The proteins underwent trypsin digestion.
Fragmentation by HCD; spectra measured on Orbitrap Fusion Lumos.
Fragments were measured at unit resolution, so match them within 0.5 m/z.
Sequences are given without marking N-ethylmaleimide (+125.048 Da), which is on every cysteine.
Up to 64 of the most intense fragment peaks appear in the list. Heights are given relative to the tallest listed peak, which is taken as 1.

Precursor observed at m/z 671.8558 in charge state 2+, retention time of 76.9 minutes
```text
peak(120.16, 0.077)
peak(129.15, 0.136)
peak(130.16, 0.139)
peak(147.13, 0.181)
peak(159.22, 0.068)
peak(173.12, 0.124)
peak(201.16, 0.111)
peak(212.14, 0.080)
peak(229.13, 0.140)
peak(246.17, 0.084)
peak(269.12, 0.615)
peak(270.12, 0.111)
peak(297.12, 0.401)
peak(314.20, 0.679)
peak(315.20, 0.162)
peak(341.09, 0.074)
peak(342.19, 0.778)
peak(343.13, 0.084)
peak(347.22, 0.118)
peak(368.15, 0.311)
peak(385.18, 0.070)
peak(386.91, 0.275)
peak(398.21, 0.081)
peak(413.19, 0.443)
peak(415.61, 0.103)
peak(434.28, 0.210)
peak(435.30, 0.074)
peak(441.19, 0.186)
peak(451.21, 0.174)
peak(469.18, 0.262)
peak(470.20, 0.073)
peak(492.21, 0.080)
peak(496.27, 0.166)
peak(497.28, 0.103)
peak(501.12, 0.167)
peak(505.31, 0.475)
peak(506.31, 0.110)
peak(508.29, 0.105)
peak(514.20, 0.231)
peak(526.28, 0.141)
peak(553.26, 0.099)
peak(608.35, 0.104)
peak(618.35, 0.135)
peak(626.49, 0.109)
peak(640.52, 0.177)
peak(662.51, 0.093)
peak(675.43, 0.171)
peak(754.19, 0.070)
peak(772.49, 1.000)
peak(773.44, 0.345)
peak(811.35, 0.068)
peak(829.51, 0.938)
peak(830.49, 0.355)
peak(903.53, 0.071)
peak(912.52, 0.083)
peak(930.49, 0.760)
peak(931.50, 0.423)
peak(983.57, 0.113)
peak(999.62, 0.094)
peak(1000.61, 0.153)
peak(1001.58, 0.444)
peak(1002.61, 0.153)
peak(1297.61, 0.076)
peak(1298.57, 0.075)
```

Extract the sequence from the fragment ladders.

The neutral mass calculated from the precursor m/z 671.8558 and charge 2+ is 1341.697 Da.

y series, read from the C-terminus, starting from water plus a proton (19.018):
y1 147.13: +128.11 = K/Q
y2 246.17: +99.04 = V
y3 347.22: +101.05 = T
y4 434.28: +87.06 = S
y5 505.31: +71.03 = A
y6 618.35: +113.04 = L/I
y7 675.43: +57.08 = G
y8 772.49: +97.06 = P
y9 829.51: +57.02 = G
y10 930.49: +100.98 = T
y11 1001.58: +71.09 = A
Last y ion to whole peptide (MH+): 341.12 = a gap that may be C(+125.05) + L/I (this step gives no order)

b ions: N-terminus first, starting mass one proton (1.007):
b2 342.19: +341.18 = a gap that may be C(+125.05) + L/I (this step gives no order)
b3 413.19: +71.00 = A
b4 514.20: +101.01 = T

Combined: (341.18 Da)ATGPGLASTV(K/Q). These steps give only the mass of each gap. Each L may be isoleucine.

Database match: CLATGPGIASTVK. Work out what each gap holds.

C(+125.05)L accounts for the 341.18 gap (calc. 341.141).
The whole peptide comes to 1341.696 Da, against 1341.697 measured.

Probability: 99%
Annotated peaks: {"147.13": "y_1", "246.17": "y_2", "347.22": "y_3", "434.28": "y_4", "505.31": "y_5", "618.35": "y_6", "675.43": "y_7", "772.49": "y_8", "386.91": "y_8^2+", "829.51": "y_9", "930.49": "y_10", "1001.58": "y_11", "342.19": "b_2", "413.19": "b_3", "514.20": "b_4", "129.15": "y_1-H2O", "130.16": "y_1-NH3", "229.13": "y_2-NH3", "811.35": "y_9-H2O", "912.52": "y_10-H2O", "983.57": "y_11-H2O", "496.27": "b_4-H2O", "553.26": "b_5-H2O", "201.16": "a_1", "314.20": "a_2", "385.18": "a_3", "435.30": "y_4 isotope", "506.31": "y_5 isotope", "773.44": "y_8 isotope", "830.49": "y_9 isotope", "931.50": "y_10 isotope", "1002.61": "y_11 isotope"}